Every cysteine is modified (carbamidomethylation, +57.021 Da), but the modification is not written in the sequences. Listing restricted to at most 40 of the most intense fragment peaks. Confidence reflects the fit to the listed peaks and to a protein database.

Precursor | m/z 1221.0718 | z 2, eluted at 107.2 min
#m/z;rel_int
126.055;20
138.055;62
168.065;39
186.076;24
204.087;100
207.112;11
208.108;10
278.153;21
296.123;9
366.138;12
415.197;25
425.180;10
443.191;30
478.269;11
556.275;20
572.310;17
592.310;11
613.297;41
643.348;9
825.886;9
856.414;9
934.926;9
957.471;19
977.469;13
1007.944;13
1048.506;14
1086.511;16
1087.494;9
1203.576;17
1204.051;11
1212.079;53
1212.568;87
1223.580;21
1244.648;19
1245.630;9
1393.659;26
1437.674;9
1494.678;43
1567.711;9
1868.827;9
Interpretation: QPSFLGMESAGIHETTYNSIMK
Match probability: 90%
Mods: none | Formula: C106H165N27O35S2 | Calculated monoisotopic mass: 2440.1403 Da | Bonds covered: 9 of 21 | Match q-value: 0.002 | Observed mass: 2440.129 Da | Specificity: one end was not made by the enzyme
Annotation: 278.15 is y2 | 478.27 is y4 | 592.31 is y5 | 856.41 is y7 | 957.47 is y8 | 1086.51 is y9 | 1223.58 is y10 | 1393.66 is y12 | 1868.83 is y17 | 934.93 is y17²⁺ | 208.11 is b2-H2O | 296.12 is b3-NH3 | 443.19 is b4-NH3 | 556.28 is b5-NH3 | 613.30 is b6-NH3 | 1087.49 is b11-H2O | 1567.71 is b15-H2O | 1212.08 is p-H2O²⁺ | 1212.57 is p-NH3²⁺

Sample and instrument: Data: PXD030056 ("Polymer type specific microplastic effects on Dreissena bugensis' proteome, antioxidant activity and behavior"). Sample source (organism): Dreissena rostriformis bugensis. Recorded for this sample: material: digestive gland. The proteins were cleaved with trypsin. The instrument in this experiment was Q Exactive HF-X.